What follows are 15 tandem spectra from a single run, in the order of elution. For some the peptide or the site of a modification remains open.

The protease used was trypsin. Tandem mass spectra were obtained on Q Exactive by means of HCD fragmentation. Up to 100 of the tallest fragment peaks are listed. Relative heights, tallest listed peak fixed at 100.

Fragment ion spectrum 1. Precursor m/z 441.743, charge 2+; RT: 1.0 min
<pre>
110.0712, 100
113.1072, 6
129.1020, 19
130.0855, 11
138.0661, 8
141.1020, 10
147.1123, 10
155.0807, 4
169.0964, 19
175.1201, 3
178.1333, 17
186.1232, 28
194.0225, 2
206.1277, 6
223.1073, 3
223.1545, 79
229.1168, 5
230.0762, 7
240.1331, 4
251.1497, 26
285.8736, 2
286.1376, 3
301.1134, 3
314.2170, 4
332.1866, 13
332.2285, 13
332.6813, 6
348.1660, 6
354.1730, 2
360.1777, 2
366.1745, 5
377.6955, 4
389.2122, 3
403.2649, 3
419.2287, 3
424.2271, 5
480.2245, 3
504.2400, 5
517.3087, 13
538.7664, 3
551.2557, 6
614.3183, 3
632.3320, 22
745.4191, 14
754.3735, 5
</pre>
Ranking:
1. HIDAWLK (prob. 70%)
2. something unlisted (prob. 30%)
Fragment matches: imm H at 110.0712, y1-H2O at 129.1020, y1-NH3 at 130.0855, y1 at 147.1123, a2 at 223.1545, int ID at 229.1168, b2 at 251.1497, b3-H2O at 348.1660, b3 at 366.1745, y4 at 517.3087, y5-H2O at 614.3183, y5 at 632.3320, y6 at 745.4191

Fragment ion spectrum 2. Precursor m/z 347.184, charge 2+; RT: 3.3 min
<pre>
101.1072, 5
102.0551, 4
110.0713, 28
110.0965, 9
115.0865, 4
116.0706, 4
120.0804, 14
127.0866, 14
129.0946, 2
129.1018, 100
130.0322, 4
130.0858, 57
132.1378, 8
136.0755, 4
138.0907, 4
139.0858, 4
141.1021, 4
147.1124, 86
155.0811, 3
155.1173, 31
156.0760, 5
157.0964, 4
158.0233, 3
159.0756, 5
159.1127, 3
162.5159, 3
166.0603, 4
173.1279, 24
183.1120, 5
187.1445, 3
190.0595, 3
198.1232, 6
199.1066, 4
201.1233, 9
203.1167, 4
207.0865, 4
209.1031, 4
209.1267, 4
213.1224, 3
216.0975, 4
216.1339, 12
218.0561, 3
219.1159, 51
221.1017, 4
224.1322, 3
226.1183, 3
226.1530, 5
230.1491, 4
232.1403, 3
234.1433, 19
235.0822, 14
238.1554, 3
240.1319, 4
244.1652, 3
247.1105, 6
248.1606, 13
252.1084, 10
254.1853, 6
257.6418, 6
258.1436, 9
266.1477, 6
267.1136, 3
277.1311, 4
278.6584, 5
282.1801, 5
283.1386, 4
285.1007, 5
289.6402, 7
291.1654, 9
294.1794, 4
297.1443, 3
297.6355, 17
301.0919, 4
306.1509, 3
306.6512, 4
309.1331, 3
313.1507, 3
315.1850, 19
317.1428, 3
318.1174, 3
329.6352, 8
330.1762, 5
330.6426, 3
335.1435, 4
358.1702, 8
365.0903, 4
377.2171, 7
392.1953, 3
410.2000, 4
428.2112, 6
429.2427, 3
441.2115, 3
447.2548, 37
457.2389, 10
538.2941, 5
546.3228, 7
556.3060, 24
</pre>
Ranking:
1. M[Oxidation]VVGGSK (prob. 65%)
2. something unlisted (prob. 35%)
Fragment matches: imm K at 101.1072, y1-H2O at 129.1018, y1-NH3 at 130.0858, y1 at 147.1124, b2-CH4SO at 183.1120, y2-H2O at 216.1339, a2 at 219.1159, y5 2+ at 224.1322, y2 at 234.1433, b2 at 247.1105, b3-CH4SO at 282.1801, y3 at 291.1654, precursor-CH4SO 2+ at 315.1850, y4-H2O at 330.1762, y5-H2O at 429.2427, y5 at 447.2548, y6 at 546.3228

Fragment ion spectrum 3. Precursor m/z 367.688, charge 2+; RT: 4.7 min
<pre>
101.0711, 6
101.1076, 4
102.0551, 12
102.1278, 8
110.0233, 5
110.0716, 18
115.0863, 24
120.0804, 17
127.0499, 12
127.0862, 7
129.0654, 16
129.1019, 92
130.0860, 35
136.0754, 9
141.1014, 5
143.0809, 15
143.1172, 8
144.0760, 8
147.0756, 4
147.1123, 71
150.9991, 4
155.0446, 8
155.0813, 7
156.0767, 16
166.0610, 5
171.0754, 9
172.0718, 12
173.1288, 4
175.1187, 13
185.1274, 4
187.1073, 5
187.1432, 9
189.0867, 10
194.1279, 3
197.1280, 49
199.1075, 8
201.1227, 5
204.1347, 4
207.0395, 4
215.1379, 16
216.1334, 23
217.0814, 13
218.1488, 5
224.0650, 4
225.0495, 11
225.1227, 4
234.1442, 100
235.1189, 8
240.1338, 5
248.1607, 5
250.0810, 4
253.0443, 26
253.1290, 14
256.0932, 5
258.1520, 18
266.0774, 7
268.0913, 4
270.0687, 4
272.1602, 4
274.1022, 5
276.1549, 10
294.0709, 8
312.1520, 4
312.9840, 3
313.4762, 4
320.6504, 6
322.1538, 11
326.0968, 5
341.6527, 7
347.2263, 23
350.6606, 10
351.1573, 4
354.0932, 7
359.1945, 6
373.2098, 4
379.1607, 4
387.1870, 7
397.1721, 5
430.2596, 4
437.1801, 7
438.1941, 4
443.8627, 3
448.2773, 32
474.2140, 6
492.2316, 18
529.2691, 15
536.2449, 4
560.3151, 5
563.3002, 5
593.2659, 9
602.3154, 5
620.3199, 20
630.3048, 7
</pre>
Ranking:
1. NGDTLSK (prob. 95%)
Bonds covered: 6 of 6 | Stretches of unproven order: none
Fragment matches: imm K at 101.1076, y1-H2O at 129.1019, y1-NH3 at 130.0860, a2 at 144.0760, y1 at 147.1123, b2-NH3 at 155.0446, b2 at 172.0718, y2-H2O at 216.1334, y2 at 234.1442, int GDT-H2O at 256.0932, b3-NH3 at 270.0687, int GDT at 274.1022, y3 at 347.2263, int GDTL at 387.1870, y4-H2O at 430.2596, y4 at 448.2773, y5 at 563.3002, y6-H2O at 602.3154, y6 at 620.3199

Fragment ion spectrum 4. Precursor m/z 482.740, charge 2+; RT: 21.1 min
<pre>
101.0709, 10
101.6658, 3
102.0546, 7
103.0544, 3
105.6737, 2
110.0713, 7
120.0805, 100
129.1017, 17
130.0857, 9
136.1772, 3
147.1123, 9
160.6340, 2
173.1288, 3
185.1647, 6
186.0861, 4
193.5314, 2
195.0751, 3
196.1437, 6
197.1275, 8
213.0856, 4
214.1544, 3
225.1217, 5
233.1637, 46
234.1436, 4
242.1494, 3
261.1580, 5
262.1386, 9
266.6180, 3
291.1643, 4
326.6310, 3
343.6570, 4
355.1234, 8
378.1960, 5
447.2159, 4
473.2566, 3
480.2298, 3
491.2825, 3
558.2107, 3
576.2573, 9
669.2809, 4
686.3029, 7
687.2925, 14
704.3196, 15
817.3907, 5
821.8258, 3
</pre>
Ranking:
1. FLQENADK (prob. 95%)
Bonds covered: 6 of 7 | Stretches of unproven order: N5-A6
Fragment matches: imm Q at 101.0709, imm E at 102.0546, imm F at 120.0805, y1-H2O at 129.1017, y1-NH3 at 130.0857, y1 at 147.1123, int NA at 186.0861, int LQ-CO at 214.1544, a2 at 233.1637, int LQ at 242.1494, b2 at 261.1580, y2 at 262.1386, y6-H2O 2+ at 343.6570, y4 at 447.2159, y5 at 576.2573, b6-NH3 at 686.3029, y6-NH3 at 687.2925, y6 at 704.3196, y7 at 817.3907

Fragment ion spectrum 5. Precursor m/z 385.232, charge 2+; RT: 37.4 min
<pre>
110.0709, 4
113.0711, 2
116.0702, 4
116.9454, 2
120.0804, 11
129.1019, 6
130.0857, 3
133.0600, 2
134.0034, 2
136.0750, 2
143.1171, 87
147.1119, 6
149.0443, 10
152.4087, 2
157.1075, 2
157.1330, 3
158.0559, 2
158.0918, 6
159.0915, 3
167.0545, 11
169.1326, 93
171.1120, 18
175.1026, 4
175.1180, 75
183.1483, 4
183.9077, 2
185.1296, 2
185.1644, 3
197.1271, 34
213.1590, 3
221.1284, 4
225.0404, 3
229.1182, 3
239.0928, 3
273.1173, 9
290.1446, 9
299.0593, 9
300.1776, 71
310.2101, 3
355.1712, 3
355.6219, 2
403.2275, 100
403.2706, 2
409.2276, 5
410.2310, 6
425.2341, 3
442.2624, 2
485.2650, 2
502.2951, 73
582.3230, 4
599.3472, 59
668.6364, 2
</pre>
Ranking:
1. AVPVIDR (prob. 85%)
2. something unlisted (prob. 15%)
Bonds covered: 5 of 6 | Stretches of unproven order: A1-V2
Fragment matches: a2 at 143.1171, y1-H2O at 157.1075, y1-NH3 at 158.0918, int VP-CO at 169.1326, b2 at 171.1120, y1 at 175.1180, int VI-CO at 185.1644, int VP at 197.1271, int VI at 213.1590, int ID at 229.1182, y2-NH3 at 273.1173, y2 at 290.1446, y5 2+ at 300.1776, int PVI at 310.2101, y3 at 403.2275, int PVID at 425.2341, y4-NH3 at 485.2650, y4 at 502.2951, y5-NH3 at 582.3230, y5 at 599.3472

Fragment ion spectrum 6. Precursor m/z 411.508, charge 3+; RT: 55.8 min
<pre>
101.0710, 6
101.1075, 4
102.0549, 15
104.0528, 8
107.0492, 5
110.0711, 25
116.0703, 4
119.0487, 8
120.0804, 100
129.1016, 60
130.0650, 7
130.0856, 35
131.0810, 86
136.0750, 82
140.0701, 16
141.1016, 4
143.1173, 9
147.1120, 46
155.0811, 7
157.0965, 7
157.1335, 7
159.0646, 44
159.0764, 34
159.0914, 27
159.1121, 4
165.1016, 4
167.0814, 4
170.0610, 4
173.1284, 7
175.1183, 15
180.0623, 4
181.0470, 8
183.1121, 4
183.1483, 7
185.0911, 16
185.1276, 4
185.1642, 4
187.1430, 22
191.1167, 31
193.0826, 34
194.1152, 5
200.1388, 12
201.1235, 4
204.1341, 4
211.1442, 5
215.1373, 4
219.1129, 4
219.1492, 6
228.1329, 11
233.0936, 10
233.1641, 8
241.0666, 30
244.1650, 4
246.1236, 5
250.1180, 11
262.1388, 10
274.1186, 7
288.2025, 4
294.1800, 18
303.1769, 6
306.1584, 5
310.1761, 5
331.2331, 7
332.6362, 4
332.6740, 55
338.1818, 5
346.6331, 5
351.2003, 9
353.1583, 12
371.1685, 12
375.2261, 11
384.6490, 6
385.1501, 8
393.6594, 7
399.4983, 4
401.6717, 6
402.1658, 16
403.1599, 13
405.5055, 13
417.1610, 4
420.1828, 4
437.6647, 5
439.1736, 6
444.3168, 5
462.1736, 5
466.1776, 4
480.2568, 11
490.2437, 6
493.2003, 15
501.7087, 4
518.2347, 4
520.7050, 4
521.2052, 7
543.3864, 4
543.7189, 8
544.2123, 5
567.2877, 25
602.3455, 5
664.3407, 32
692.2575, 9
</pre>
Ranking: no peptide assigned

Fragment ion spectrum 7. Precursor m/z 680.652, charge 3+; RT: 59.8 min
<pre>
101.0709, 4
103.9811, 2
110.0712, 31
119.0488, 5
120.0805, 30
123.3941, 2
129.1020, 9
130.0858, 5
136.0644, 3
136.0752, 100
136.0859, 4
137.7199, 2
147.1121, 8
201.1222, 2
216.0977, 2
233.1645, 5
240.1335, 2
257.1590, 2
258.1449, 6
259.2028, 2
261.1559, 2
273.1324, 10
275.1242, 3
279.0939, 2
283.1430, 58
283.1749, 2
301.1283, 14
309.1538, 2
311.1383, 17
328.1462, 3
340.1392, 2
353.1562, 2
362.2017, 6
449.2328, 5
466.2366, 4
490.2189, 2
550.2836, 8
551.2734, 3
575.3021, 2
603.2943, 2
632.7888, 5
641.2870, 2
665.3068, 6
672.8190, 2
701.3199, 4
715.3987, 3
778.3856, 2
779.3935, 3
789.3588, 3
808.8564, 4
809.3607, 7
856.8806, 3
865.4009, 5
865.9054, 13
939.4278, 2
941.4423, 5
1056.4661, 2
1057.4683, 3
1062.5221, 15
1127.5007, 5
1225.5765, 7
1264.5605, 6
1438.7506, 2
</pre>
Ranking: unknown

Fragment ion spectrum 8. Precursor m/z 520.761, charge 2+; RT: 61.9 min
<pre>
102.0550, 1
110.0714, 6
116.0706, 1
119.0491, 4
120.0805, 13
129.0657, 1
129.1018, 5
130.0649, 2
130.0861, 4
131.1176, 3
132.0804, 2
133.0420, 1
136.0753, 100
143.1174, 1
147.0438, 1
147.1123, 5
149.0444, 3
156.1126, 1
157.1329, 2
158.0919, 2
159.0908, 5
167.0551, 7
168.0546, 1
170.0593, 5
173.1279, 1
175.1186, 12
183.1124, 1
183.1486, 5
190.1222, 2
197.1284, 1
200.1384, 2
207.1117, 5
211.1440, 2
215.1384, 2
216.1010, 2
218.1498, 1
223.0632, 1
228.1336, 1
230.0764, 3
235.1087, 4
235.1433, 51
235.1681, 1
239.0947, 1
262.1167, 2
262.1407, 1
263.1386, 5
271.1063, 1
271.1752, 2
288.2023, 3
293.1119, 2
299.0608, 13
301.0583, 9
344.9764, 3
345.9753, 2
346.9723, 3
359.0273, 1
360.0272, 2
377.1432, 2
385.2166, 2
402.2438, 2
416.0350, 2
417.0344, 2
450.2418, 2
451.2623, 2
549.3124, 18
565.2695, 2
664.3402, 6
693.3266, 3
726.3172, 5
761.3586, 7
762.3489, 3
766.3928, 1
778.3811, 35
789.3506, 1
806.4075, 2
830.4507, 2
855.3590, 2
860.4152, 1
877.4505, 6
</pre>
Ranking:
1. YAIQDFQR (prob. 85%)
2. something unlisted (prob. 15%)
Bonds covered: 6 of 7 | Stretches of unproven order: F6-Q7
Fragment matches: imm F at 120.0805, imm Y at 136.0753, y1-NH3 at 158.0919, y1 at 175.1186, a2 at 207.1117, b2 at 235.1087, y3 at 450.2418, y4 at 565.2695, y5 at 693.3266, y6 at 806.4075, y7-NH3 at 860.4152, y7 at 877.4505

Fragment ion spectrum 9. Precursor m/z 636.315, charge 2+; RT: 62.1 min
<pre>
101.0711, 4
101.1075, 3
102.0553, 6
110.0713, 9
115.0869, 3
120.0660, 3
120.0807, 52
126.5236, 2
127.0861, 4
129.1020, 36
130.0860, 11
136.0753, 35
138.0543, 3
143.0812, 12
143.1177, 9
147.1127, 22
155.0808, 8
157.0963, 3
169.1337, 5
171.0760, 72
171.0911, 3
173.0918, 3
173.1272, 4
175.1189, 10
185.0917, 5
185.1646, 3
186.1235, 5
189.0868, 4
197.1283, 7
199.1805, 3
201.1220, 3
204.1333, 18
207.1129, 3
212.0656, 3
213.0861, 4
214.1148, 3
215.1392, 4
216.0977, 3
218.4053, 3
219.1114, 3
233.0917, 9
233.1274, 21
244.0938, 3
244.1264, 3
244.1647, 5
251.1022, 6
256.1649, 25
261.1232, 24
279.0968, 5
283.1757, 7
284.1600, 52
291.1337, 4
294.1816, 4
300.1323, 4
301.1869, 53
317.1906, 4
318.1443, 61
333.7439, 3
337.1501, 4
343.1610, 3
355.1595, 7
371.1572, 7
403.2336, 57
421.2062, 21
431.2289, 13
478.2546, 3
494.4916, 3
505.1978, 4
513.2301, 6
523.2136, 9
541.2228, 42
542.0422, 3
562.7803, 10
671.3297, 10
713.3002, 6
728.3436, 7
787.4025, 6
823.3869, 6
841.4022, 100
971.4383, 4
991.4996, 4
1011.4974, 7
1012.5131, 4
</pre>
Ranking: unidentified

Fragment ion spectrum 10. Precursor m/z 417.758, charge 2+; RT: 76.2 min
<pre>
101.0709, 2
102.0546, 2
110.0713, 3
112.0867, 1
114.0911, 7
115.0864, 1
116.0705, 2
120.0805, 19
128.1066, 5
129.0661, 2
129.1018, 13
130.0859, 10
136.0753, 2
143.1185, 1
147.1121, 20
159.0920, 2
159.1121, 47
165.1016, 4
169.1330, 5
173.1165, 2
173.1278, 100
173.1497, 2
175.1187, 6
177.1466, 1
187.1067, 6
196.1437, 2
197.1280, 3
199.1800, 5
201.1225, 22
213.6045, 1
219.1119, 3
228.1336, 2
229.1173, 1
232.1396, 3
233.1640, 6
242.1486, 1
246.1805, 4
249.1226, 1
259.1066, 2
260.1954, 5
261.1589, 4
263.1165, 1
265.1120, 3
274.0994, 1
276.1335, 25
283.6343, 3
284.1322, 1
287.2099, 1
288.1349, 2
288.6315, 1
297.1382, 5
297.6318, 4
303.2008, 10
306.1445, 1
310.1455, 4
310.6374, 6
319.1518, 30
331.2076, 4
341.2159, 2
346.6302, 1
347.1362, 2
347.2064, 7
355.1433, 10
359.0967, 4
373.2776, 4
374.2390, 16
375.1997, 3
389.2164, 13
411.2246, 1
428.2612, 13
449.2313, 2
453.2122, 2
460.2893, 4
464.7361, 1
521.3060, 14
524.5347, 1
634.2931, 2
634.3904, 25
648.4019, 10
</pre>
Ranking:
1. SLLFAGVK (prob. 90%)
Bonds covered: 6 of 7 | Stretches of unproven order: S1-L2
Fragment matches: int AG-CO at 101.0709, imm F at 120.0805, int AG at 129.0661, y1-H2O at 129.1018, y1-NH3 at 130.0859, y1 at 147.1121, a2 at 173.1278, b2 at 201.1225, int FA at 219.1119, int AGV at 228.1336, y2 at 246.1805, y5 2+ at 261.1589, int FAG at 276.1335, y3 at 303.2008, y4 at 374.2390, int FAGV at 375.1997, int LFAG at 389.2164, y5 at 521.3060, y6 at 634.3904

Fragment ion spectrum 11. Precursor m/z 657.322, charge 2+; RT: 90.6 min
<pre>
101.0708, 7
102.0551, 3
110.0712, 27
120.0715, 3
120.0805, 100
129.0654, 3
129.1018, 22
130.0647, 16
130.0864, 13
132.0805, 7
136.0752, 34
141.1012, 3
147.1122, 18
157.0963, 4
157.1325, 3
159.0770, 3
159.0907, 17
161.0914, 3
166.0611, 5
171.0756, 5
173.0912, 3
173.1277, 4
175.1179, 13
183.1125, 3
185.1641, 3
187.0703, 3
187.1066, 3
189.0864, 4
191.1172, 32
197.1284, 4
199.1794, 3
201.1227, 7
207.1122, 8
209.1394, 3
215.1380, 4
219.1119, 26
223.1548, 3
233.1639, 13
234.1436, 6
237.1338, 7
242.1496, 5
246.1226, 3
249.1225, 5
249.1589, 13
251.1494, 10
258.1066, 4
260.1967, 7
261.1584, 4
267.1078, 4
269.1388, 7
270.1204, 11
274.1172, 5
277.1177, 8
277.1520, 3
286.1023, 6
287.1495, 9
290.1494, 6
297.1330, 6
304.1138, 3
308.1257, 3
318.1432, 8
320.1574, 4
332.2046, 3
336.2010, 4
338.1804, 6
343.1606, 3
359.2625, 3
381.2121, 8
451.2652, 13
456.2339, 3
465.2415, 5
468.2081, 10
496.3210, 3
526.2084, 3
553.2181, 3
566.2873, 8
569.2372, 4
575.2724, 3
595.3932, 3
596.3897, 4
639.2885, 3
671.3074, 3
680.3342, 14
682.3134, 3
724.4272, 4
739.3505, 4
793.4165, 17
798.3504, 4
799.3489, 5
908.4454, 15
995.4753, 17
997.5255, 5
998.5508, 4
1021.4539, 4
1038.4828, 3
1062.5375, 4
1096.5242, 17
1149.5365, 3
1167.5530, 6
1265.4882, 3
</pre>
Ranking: no reliable match

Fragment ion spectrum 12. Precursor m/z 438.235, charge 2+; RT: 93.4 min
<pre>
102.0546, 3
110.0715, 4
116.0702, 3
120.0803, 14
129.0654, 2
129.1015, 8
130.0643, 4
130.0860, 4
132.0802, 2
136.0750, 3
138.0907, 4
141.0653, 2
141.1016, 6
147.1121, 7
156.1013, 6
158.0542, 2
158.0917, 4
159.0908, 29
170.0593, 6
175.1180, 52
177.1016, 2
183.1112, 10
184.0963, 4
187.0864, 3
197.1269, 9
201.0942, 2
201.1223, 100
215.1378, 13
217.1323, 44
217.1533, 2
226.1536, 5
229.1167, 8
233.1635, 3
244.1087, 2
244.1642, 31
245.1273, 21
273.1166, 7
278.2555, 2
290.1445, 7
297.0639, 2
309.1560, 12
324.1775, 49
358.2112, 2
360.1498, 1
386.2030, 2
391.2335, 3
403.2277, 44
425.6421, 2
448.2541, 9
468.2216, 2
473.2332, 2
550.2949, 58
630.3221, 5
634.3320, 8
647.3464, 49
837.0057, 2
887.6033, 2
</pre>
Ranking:
1. DLPFIDR (prob. 85%)
2. something unlisted (prob. 15%)
Bonds covered: 5 of 6 | Stretches of unproven order: D1-L2
Fragment matches: imm F at 120.0803, y1-NH3 at 158.0917, y1 at 175.1180, a2 at 201.1223, int PF-CO at 217.1323, b2 at 229.1167, int PF at 245.1273, y2-NH3 at 273.1166, y2 at 290.1445, y5 2+ at 324.1775, int LPF at 358.2112, y3-NH3 at 386.2030, y3 at 403.2277, b4 at 473.2332, y4 at 550.2949, y5-NH3 at 630.3221, y5 at 647.3464

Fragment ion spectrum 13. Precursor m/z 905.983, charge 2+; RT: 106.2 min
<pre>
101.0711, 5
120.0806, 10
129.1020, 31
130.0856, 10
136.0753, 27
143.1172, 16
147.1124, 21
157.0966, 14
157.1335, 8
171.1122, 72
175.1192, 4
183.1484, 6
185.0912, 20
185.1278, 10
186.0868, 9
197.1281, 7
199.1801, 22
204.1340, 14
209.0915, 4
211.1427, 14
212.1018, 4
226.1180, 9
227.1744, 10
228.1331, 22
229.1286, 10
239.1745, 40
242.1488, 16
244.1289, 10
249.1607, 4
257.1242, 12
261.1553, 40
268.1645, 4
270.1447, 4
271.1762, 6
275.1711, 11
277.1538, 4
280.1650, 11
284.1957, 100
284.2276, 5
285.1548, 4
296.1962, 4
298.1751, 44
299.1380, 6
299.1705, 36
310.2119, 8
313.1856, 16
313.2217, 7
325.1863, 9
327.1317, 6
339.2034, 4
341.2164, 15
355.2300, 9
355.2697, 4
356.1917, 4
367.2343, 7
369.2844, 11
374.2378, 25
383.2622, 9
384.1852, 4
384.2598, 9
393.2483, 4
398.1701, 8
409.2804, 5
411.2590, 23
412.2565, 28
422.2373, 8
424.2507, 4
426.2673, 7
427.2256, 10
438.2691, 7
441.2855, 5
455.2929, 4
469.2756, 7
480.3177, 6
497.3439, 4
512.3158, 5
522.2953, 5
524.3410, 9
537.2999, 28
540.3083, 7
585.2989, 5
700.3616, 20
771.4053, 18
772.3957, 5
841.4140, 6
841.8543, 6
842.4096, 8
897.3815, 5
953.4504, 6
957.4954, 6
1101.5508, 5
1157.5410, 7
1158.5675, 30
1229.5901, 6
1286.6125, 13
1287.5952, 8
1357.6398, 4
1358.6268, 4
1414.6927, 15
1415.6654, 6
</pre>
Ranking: unknown

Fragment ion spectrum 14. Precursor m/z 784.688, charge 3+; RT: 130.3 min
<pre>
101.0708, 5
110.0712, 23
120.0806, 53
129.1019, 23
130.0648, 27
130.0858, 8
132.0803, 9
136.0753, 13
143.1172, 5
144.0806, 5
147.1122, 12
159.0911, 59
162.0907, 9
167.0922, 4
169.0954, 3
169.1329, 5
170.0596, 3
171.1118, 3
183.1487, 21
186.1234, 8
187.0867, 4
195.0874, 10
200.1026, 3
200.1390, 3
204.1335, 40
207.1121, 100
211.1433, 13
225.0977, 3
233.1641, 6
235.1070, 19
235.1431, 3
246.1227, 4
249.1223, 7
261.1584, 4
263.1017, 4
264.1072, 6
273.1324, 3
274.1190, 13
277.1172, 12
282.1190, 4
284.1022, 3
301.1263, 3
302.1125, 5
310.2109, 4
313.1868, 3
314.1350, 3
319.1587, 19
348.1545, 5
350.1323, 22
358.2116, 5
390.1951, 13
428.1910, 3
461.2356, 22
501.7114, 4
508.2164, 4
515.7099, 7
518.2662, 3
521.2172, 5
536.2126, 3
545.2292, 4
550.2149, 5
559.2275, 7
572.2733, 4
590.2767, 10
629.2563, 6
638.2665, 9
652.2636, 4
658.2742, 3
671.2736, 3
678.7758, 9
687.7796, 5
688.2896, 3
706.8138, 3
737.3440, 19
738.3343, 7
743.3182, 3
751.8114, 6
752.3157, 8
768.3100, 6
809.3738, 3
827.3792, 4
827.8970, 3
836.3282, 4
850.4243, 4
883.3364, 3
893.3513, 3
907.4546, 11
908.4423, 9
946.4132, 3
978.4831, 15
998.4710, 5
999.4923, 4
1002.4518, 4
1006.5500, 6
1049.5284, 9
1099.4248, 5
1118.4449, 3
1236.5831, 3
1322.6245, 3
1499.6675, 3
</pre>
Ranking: unknown

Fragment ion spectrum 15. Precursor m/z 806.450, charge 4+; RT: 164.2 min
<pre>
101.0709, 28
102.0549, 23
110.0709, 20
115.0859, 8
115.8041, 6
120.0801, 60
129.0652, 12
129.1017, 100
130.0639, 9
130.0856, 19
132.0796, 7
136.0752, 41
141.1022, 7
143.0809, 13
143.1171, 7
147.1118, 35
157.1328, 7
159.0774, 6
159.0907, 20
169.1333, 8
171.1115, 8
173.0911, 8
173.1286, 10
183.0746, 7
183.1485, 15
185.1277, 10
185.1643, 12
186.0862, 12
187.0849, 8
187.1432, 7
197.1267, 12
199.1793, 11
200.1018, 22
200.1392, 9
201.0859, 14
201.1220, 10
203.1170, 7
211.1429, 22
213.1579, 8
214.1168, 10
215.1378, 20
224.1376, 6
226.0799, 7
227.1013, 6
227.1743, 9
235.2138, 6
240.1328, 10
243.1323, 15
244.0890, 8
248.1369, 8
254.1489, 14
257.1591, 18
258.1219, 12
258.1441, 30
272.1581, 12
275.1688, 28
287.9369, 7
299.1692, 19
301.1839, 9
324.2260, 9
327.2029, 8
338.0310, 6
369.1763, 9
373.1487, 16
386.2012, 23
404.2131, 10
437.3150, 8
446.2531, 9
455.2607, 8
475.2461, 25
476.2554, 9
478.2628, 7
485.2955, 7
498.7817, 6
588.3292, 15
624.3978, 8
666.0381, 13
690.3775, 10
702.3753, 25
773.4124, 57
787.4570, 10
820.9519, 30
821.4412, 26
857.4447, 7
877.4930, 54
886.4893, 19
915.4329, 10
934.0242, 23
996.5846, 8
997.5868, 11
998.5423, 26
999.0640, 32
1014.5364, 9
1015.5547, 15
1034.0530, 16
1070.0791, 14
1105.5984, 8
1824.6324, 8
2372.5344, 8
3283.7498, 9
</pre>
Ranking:
1. ATKPLIISGSSLYHTAIIEAAAQIANIAEQK (prob. 99%)
Bonds covered: 17 of 30 | Stretches of unproven order: A1-T2, P4-I6, I7-A16
Fragment matches: imm Q at 101.0709, imm E at 102.0549, imm H at 110.0709, y1-H2O at 129.1017, y1-NH3 at 130.0856, imm Y at 136.0752, y1 at 147.1118, b2 at 173.0911, int AAA at 214.1168, y2-H2O at 257.1591, y2-NH3 at 258.1441, y2 at 275.1688, int IAN at 299.1692, b3 at 301.1839, int PLI at 324.2260, y3-H2O at 386.2012, y3 at 404.2131, y4 at 475.2461, y9-H2O 2+ at 498.7817, y5 at 588.3292, b6 at 624.3978, b19 3+ at 666.0381, y6 at 702.3753, y7 at 773.4124, b16 2+ at 820.9519, b17 2+ at 877.4930, y8 at 886.4893, b18 2+ at 934.0242, b19 2+ at 998.5423, y9 at 1014.5364, b20 2+ at 1034.0530